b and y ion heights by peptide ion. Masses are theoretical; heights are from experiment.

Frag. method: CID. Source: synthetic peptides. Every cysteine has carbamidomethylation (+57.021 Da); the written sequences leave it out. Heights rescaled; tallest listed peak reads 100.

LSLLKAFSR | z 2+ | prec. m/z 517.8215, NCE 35
175.119[2.8] [y1] 201.123[5.4] [b2] 262.151[4.2] [y2] 278.197[0.8] [b5(2+)] 304.679[7.4] [y5(2+)]
313.715[1.2] [b6(2+)] 314.207[22.4] [b3] 361.221[7.3] [y6(2+)] 387.250[0.3] [b7(2+)] 409.219[26.4] [y3]
417.763[55.8] [y7(2+)] 427.292[12.4] [b4] 461.279[44.4] [y8(2+)] 480.257[93.6] [y4] 555.386[2.5] [b5]
608.352[100.0] [y5] 626.424[10.1] [b6] 721.436[46.0] [y6] 773.492[3.7] [b7] 834.520[14.1] [y7]
860.524[2.4] [b8] 921.552[3.0] [y8]

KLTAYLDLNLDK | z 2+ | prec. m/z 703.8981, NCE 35
242.186[8.2] [b2] 262.140[9.3] [y2] 343.234[5.9] [b3] 359.193[0.3] [y6(2+)] 375.224[5.6] [y3]
403.226[0.6] [b7(2+)] 414.271[6.9] [b4] 489.267[10.4] [y4] 497.266[0.7] [y8(2+)] 516.790[0.8] [b9(2+)]
573.332[3.2] [b10(2+)] 577.334[11.6] [b5] 583.309[1.3] [y10(2+)] 602.351[54.7] [y5] 630.845[7.3] [b11(2+)]
639.851[3.7] [y11(2+)] 690.419[15.3] [b6] 717.378[25.2] [y6] 805.445[44.2] [b7] 830.462[41.4] [y7]
918.529[9.4] [b8] 993.525[49.6] [y8] 1032.572[9.3] [b9] 1064.562[35.0] [y9] 1145.656[15.1] [b10]
1165.610[100.0] [y10] 1260.683[24.9] [b11] 1278.694[49.5] [y11]

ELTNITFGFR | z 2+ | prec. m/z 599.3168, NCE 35
175.119[1.8] [y1] 243.134[2.9] [b2] 322.187[5.2] [y2] 344.182[1.6] [b3] 370.708[0.1] [y6(2+)]
379.209[25.3] [y3] 427.730[0.8] [y7(2+)] 458.225[1.8] [b4] 478.253[9.9] [y8(2+)] 526.277[29.8] [y4]
571.309[14.7] [b5] 627.325[100.0] [y5] 672.356[3.9] [b6] 740.409[12.1] [y6] 819.425[3.1] [b7]
854.452[10.4] [y7] 876.446[1.5] [b8] 955.500[15.6] [y8] 1023.515[3.1] [b9] 1068.584[0.1] [y9]

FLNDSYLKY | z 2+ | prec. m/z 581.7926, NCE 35
182.081[9.7] [y1] 261.160[22.4] [b2] 310.176[30.6] [y2] 337.181[0.1] [y5(2+)] 375.203[5.5] [b3]
423.260[9.7] [y3] 451.716[1.4] [y7(2+)] 490.230[9.5] [b4] 491.256[6.2] [b8(2+)] 508.258[1.8] [y8(2+)]
586.324[1.1] [y4] 673.356[13.0] [y5] 740.325[8.2] [b6] 788.383[16.5] [y6] 853.409[30.7] [b7]
902.425[100.0] [y7] 981.504[29.4] [b8] 1015.509[5.0] [y8]

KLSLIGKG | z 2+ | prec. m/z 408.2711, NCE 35
204.134[7.1] [y2] 221.655[0.1] [b4(2+)] 242.186[12.0] [b2] 244.166[1.2] [y5(2+)] 261.156[20.3] [y3]
278.197[0.8] [b5(2+)] 287.682[0.9] [y6(2+)] 329.218[5.6] [b3] 344.224[2.2] [y7(2+)] 370.755[33.1] [b7(2+)]
374.240[16.1] [y4] 442.302[11.1] [b4] 487.324[8.9] [y5] 555.386[41.9] [b5] 574.356[100.0] [y6]
612.408[26.1] [b6] 687.440[65.9] [y7] 740.503[2.4] [b7]

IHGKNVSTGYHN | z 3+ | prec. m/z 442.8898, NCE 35
133.061[2.9] [y1] 154.589[0.1] [b3(2+)] 218.637[0.3] [b4(2+)] 251.150[39.2] [b2] 270.120[3.7] [y2]
275.658[1.1] [b5(2+)] 296.130[3.1] [y5(2+)] 308.172[3.0] [b3] 325.193[18.3] [b6(2+)] 339.646[1.4] [y6(2+)]
368.709[12.7] [b7(2+)] 389.180[0.6] [y7(2+)] 419.233[15.6] [b8(2+)] 433.183[3.1] [y3] 436.267[0.8] [b4]
447.743[0.3] [b9(2+)] 490.204[18.2] [y4] 510.249[2.0] [y9(2+)] 529.275[10.1] [b10(2+)] 538.760[100.0] [y10(2+)]
550.310[2.3] [b5] 591.252[27.2] [y5] 597.804[29.3] [b11(2+)] 607.289[17.0] [y11(2+)] 649.378[3.8] [b6]
678.284[24.0] [y6] 736.410[1.3] [b7] 777.353[2.6] [y7] 837.458[0.1] [b8] 891.396[3.7] [y8]
894.479[0.1] [b9] 1019.490[0.1] [y9] 1057.542[0.3] [b10] 1076.512[0.1] [y10]

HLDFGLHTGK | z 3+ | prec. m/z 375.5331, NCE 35
126.079[0.1] [b2(2+)] 147.113[7.5] [y1] 153.095[0.2] [y3(2+)] 204.134[6.5] [y2] 221.624[33.8] [y4(2+)]
251.150[25.4] [b2] 257.126[0.4] [b4(2+)] 278.166[9.7] [y5(2+)] 285.637[2.4] [b5(2+)] 305.182[35.5] [y3]
306.677[14.0] [y6(2+)] 342.179[1.8] [b6(2+)] 366.177[100.0] [b3] 380.211[66.9] [y7(2+)] 410.709[29.9] [b7(2+)]
437.725[25.8] [y8(2+)] 442.241[38.6] [y4] 461.233[8.6] [b8(2+)] 489.743[23.5] [b9(2+)] 494.267[30.1] [y9(2+)]
513.246[7.6] [b4] 555.325[12.2] [y5] 570.267[30.9] [b5] 612.346[22.5] [y6] 683.351[20.8] [b6]
759.415[3.2] [y7] 820.410[0.5] [b7] 874.442[0.9] [y8]

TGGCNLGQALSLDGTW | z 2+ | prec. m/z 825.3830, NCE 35
306.145[2.0] [y2] 363.166[4.2] [y3] 376.129[2.2] [b4] 478.193[12.6] [y4] 490.171[4.5] [b5]
591.277[15.0] [y5] 603.255[19.9] [b6] 660.277[24.9] [b7] 678.309[96.8] [y6] 788.336[34.0] [b8]
791.393[23.8] [y7] 859.373[12.7] [b9] 862.430[33.8] [y8] 972.457[100.0] [b10] 990.489[5.6] [y9]
1047.510[29.1] [y10] 1059.489[17.7] [b11] 1160.595[6.0] [y11] 1172.573[30.2] [b12] 1274.638[2.8] [y12]
1287.600[15.6] [b13] 1344.621[4.1] [b14] 1434.668[0.4] [y13] 1445.669[18.4] [b15] 1491.690[0.3] [y14]

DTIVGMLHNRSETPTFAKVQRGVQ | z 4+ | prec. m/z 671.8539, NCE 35
217.082[19.9] [b2] 230.137[0.9] [y4(2+)] 246.145[1.9] [y2] 272.168[2.3] [y7(3+)] 294.167[4.1] [y5(2+)]
303.166[2.7] [y3] 330.166[62.1] [b3] 343.701[14.4] [y6(2+)] 344.870[3.9] [y9(3+)] 378.552[1.4] [y10(3+)]
379.866[1.5] [b10(3+)] 407.748[17.7] [y7(2+)] 408.877[3.4] [b11(3+)] 410.903[10.5] [y11(3+)] 429.234[31.1] [b4]
434.223[1.5] [b8(2+)] 443.267[12.6] [y8(2+)] 444.586[5.5] [y12(3+)] 459.267[12.1] [y4] 485.573[3.3] [b13(3+)]
486.256[11.5] [b5] 491.245[1.6] [b9(2+)] 516.611[5.9] [y14(3+)] 516.801[5.9] [y9(2+)] 517.924[7.5] [b14(3+)]
551.607[5.2] [b15(3+)] 567.325[11.5] [y10(2+)] 568.644[8.7] [y15(3+)] 569.295[31.4] [b10(2+)] 587.326[44.6] [y5]
606.659[75.8] [y16(3+)] 612.811[19.0] [b11(2+)] 615.851[45.0] [y11(2+)] 617.296[28.7] [b6] 624.309[23.5] [b17(3+)]
652.345[73.4] [y17(3+)] 666.375[0.1] [y12(2+)] 677.333[10.5] [b12(2+)] 686.394[83.5] [y6] 700.030[9.4] [b19(3+)]
727.856[18.7] [b13(2+)] 730.380[21.3] [b7] 733.720[53.3] [y19(3+)] 774.412[36.0] [y14(2+)] 776.383[9.7] [b14(2+)]
794.750[21.0] [b21(3+)] 813.757[8.5] [b22(3+)] 814.489[35.3] [y7] 826.907[22.6] [b15(2+)] 846.780[100.0] [b23(3+)]
852.463[9.1] [y15(2+)] 867.439[17.8] [b8] 885.526[39.9] [y8] 900.441[31.9] [b16(2+)] 909.484[8.4] [y16(2+)]
935.959[93.3] [b17(2+)] 978.014[8.8] [y17(2+)] 981.482[1.8] [b9] 1000.007[22.7] [b18(2+)] 1032.595[7.2] [y9]
1034.556[3.5] [y18(2+)] 1049.541[1.6] [b19(2+)] 1113.570[0.6] [b20(2+)] 1128.587[2.6] [y20(2+)] 1133.643[1.9] [y10]
1137.583[1.6] [b10] 1224.615[1.0] [b11] 1230.695[3.4] [y11] 1234.663[0.2] [y22(2+)] 1269.666[0.3] [b23(2+)]
1331.743[0.6] [y12] 1353.658[0.9] [b12] 1454.706[0.8] [b13] 1547.818[0.1] [y14]

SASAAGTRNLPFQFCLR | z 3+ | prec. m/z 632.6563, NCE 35
175.119[0.1] [y1] 246.108[1.7] [b3] 288.203[0.7] [y2] 298.155[0.4] [y4(2+)] 317.146[1.9] [b4]
362.184[1.4] [y5(2+)] 388.183[9.2] [b5] 408.702[8.3] [b9(2+)] 435.718[0.1] [y6(2+)] 445.204[1.2] [b6]
448.234[6.1] [y3] 465.244[37.9] [b10(2+)] 484.245[37.3] [y7(2+)] 513.770[7.3] [b11(2+)] 540.787[3.3] [y8(2+)]
546.252[1.7] [b7] 587.304[5.2] [b12(2+)] 595.302[13.4] [y4] 597.808[4.4] [y9(2+)] 675.859[3.8] [y10(2+)]
702.353[3.3] [b8] 723.361[8.8] [y5] 724.868[6.3] [b14(2+)] 726.382[11.2] [y11(2+)] 754.893[100.0] [y12(2+)]
790.412[60.5] [y13(2+)] 804.883[1.1] [b15(2+)] 816.396[9.4] [b9] 825.930[32.5] [y14(2+)] 861.425[8.1] [b16(2+)]
870.429[21.4] [y6] 904.965[0.4] [y16(2+)] 929.480[21.8] [b10] 967.482[48.4] [y7] 1026.533[0.1] [b11]
1080.566[0.8] [y8] 1173.601[1.0] [b12] 1194.609[0.4] [y9]

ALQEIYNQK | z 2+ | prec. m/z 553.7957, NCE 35
185.128[9.2] [b2] 275.171[17.2] [y2] 313.187[15.4] [b3] 333.184[2.7] [y5(2+)] 389.214[73.8] [y3]
442.230[34.2] [b4] 461.735[100.0] [y7(2+)] 518.277[12.7] [y8(2+)] 552.278[0.5] [y4] 665.362[24.5] [y5]
718.377[40.3] [b6] 794.404[50.3] [y6] 832.420[6.2] [b7] 922.463[26.0] [y7] 960.479[14.3] [b8]
1035.547[0.2] [y8]

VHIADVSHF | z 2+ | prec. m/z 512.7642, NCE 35
166.086[11.7] [y1] 211.132[1.9] [b4(2+)] 237.135[69.4] [b2] 245.126[2.1] [y4(2+)] 303.145[14.2] [y2]
318.179[0.6] [b6(2+)] 338.158[0.2] [y6(2+)] 350.219[45.2] [b3] 390.177[7.0] [y3] 421.256[28.9] [b4]
430.225[45.5] [b8(2+)] 463.230[43.0] [y8(2+)] 489.246[12.9] [y4] 536.283[7.4] [b5] 604.273[7.4] [y5]
635.351[4.7] [b6] 675.310[41.3] [y6] 722.383[6.5] [b7] 788.394[100.0] [y7] 859.442[6.0] [b8]
925.453[0.6] [y8]

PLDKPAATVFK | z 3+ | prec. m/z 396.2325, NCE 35
147.113[17.1] [y1] 197.128[1.0] [y3(2+)] 211.144[18.9] [b2] 247.652[3.6] [y4(2+)] 276.163[12.8] [b5(2+)]
283.171[1.1] [y5(2+)] 294.181[17.7] [y2] 311.682[18.4] [b6(2+)] 318.689[0.6] [y6(2+)] 326.171[16.9] [b3]
347.200[21.1] [b7(2+)] 367.216[42.3] [y7(2+)] 393.250[0.1] [y3] 397.724[0.5] [b8(2+)] 431.263[24.2] [y8(2+)]
454.266[17.7] [b4] 488.777[70.0] [y9(2+)] 494.297[28.9] [y4] 520.792[6.2] [b10(2+)] 545.319[100.0] [y10(2+)]
551.319[2.2] [b5] 565.334[34.5] [y5] 622.356[3.4] [b6] 636.372[17.5] [y6] 693.393[4.9] [b7]
733.424[69.3] [y7] 794.441[5.6] [b8] 861.519[1.1] [y8] 893.509[10.1] [b9] 976.546[0.2] [y9]

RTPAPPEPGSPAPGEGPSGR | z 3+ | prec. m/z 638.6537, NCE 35
232.140[0.6] [y2] 237.127[0.1] [y5(2+)] 258.156[1.0] [b2] 262.153[1.5] [b5(2+)] 310.679[2.7] [b6(2+)]
319.172[0.3] [y3] 330.159[0.3] [y7(2+)] 355.209[0.6] [b3] 375.201[3.9] [b7(2+)] 378.685[57.1] [y8(2+)]
414.204[1.5] [y9(2+)] 416.225[4.7] [y4] 423.727[1.8] [b8(2+)] 426.246[18.0] [b4] 452.238[3.4] [b9(2+)]
462.730[50.6] [y10(2+)] 473.247[16.2] [y5] 495.754[47.2] [b10(2+)] 506.246[7.9] [y11(2+)] 523.299[3.2] [b5]
544.280[5.7] [b11(2+)] 579.799[44.9] [b12(2+)] 583.283[100.0] [y13(2+)] 602.289[5.0] [y6] 620.352[5.4] [b6]
628.325[4.6] [b13(2+)] 647.805[2.3] [y14(2+)] 656.836[2.9] [b14(2+)] 659.311[6.6] [y7] 696.331[1.6] [y15(2+)]
721.357[15.2] [b15(2+)] 744.857[11.2] [y16(2+)] 749.394[90.5] [b7] 756.363[60.1] [y8] 780.376[0.4] [y17(2+)]
798.394[0.4] [b17(2+)] 827.401[8.1] [y9] 828.902[5.1] [y18(2+)] 841.910[5.0] [b18(2+)] 846.447[0.5] [b8]
879.426[1.5] [y19(2+)] 903.468[5.3] [b9] 924.453[33.5] [y10] 990.500[33.7] [b10] 1011.485[2.3] [y11]
1068.507[1.2] [y12] 1087.553[0.2] [b11] 1158.590[17.6] [b12] 1165.560[4.7] [y13] 1294.602[0.5] [y14]
1312.664[0.1] [b14] 1391.655[0.1] [y15] 1498.729[0.1] [b16]